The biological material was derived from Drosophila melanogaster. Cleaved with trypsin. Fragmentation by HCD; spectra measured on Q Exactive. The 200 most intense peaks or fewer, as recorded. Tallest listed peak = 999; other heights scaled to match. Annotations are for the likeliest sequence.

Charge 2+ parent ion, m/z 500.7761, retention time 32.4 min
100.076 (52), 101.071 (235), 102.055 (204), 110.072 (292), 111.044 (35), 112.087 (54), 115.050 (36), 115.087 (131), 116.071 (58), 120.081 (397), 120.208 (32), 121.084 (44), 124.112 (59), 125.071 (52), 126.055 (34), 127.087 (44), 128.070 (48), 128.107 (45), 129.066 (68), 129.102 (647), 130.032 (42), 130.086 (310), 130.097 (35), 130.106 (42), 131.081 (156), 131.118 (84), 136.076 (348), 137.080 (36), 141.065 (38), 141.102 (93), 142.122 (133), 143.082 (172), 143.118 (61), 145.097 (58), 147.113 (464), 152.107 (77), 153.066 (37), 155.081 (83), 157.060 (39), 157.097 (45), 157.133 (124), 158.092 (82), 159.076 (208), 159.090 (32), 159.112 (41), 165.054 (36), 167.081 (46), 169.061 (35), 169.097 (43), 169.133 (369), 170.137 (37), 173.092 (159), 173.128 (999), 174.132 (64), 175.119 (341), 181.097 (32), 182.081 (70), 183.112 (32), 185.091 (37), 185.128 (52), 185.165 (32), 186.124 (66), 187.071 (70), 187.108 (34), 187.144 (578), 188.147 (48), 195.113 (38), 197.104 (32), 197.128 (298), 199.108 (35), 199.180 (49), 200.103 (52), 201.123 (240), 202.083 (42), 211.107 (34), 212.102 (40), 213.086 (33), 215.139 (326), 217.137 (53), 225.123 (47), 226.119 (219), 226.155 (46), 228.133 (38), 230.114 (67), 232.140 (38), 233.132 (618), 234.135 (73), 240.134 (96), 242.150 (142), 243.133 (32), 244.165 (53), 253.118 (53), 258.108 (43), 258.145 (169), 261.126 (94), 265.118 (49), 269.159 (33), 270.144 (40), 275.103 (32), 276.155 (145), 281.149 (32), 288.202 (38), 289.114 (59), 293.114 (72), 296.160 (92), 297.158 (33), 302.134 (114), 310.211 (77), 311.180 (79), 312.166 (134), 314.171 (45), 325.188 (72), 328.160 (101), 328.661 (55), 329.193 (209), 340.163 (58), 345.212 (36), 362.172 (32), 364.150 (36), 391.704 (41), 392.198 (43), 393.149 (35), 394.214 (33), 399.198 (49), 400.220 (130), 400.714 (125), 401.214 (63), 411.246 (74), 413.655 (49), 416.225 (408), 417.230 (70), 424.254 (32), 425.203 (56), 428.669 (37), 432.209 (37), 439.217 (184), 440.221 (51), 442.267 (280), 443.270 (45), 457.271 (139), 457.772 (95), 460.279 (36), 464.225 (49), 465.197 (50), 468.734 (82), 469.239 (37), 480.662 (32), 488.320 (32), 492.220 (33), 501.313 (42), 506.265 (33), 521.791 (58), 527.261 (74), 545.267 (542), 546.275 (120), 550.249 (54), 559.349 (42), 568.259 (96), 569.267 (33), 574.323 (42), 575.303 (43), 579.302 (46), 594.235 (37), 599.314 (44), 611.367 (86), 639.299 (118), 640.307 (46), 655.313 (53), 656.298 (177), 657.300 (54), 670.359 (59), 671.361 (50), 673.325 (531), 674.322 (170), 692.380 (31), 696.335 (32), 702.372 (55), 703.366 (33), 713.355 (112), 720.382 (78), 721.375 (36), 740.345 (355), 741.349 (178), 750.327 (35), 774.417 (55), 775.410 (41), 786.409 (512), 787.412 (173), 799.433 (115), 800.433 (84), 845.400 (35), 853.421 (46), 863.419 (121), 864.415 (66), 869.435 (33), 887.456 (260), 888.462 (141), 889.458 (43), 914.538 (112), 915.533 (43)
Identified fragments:
mz,ion
101.071,imm Q
102.055,imm E
112.087,imm R-NH3
158.092,y1-NH3
175.119,y1
187.144,a2
188.147,a2 13C
197.128,b2-H2O
200.103,y4-NH3++
215.139,b2
232.140,y2
310.211,b3-H2O
311.180,y3-H2O
312.166,y3-NH3
328.160,y6-H2O++
328.661,y6-H2O++ 13C
329.193,y3
399.198,y4-NH3
416.225,y4
417.230,y4 13C
527.261,y5-H2O
545.267,y5
546.275,y5 13C
655.313,y6-H2O
656.298,y6-NH3
657.300,y6-NH3 13C
673.325,y6
786.409,y7
787.412,y7 13C
887.456,y8
888.462,y8 13C
889.458,y8 13C2
Likeliest peptide: ITLQESPGR
Chance of being right: 99%
Elemental formula: C42H73N13O15
Monoisotopic mass: 999.5349 Da
Share of listed intensity explained: 29%
Backbone bonds with an ion: 8 of 8
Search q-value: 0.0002
From protein: DNA replication licensing factor Mcm2 (Mcm2, P49735)
Position in protein: 361-369
Protein's organism: Drosophila melanogaster